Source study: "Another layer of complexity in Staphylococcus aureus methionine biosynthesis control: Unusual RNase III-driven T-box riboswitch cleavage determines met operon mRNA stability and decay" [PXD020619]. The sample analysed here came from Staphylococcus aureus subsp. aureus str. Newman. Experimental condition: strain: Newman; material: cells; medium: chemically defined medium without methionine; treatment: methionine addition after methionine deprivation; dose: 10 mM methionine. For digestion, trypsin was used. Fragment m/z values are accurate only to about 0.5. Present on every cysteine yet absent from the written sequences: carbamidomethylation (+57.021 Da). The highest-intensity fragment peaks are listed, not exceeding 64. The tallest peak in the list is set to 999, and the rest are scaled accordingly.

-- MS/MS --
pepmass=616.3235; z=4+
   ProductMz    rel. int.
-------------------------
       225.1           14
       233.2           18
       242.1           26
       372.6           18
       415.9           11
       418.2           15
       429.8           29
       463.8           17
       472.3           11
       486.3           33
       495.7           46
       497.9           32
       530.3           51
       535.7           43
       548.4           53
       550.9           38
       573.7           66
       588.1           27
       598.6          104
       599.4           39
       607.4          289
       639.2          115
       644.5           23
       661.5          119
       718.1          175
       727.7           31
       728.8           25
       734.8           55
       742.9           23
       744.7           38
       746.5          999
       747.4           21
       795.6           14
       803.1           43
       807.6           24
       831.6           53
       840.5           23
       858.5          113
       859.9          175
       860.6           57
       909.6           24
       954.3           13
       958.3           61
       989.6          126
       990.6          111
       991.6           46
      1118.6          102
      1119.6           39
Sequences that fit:
1. FLSSLPVGGIGLDFVHDNGYNLK [0.45]
2. FLSSLPVGGLGLDFVHDNGYNLK [0.45]
Mass alone cannot separate the I and L versions.
Neutral mass: 2461.265 Da
Fragment annotation (best match):
746.5 y13++
859.9 y16++
718.1 y12++
661.5 y11++
639.2 y18+++
858.5 b9+
573.7 y16+++
958.3 y18++
548.4 b5+
831.6 y15++
535.7 y14+++
803.1 y14++
242.1 y2-H2O+
909.6 y17++
840.5 b9-H2O+